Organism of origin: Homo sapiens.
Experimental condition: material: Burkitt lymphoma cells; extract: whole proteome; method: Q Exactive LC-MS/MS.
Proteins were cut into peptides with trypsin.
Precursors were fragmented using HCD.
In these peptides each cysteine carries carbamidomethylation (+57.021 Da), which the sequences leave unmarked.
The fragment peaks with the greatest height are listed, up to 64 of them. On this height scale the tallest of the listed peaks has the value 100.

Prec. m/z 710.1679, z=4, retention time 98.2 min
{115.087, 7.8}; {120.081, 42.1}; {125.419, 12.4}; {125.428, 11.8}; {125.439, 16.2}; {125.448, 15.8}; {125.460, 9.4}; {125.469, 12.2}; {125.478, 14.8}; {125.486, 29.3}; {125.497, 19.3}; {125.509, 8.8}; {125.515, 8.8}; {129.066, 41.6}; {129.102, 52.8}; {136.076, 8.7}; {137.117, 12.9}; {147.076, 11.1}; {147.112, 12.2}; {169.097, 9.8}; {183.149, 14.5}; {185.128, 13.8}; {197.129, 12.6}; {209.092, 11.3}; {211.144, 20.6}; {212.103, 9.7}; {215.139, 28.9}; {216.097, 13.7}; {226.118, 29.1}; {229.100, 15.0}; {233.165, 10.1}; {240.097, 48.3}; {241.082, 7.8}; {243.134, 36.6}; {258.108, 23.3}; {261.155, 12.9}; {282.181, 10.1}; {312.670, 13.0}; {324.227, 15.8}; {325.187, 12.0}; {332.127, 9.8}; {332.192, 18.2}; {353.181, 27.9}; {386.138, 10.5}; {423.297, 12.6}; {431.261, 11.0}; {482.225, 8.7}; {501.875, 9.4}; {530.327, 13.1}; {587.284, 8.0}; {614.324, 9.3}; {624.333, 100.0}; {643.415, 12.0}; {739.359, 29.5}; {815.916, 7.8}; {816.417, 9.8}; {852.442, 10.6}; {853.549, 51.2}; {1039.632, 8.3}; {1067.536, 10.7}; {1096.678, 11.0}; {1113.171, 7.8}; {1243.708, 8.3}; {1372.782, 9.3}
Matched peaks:
m/z 120.08: immonium F
m/z 129.10: y1-H2O
m/z 147.11: y1
m/z 240.10: b2-H2O
m/z 241.08: b2-NH3
m/z 258.11: b2
m/z 261.16: y2
m/z 324.23: internal PLI
m/z 332.19: y3
m/z 353.18: b3-H2O
m/z 423.30: internal PLIV
m/z 431.26: y4
m/z 482.23: b4-H2O
m/z 530.33: y5
m/z 643.42: y6
m/z 853.55: y8
Putative peptide: EQLELFQNIRPLFINKPLIVVANK picked at isotope +1
Reliability: 85%
Runners-up: none of these (prob. 15%)
Modifications: none | Theoretical neutral mass: 2835.6375 Da | Explained intensity: 33% | Backbone bonds with an ion: 8 of 23 | Measured neutral mass: 2836.642 Da (M+1 peak) | Order taken from the database: E1-Q2, L3-K16, P17-L18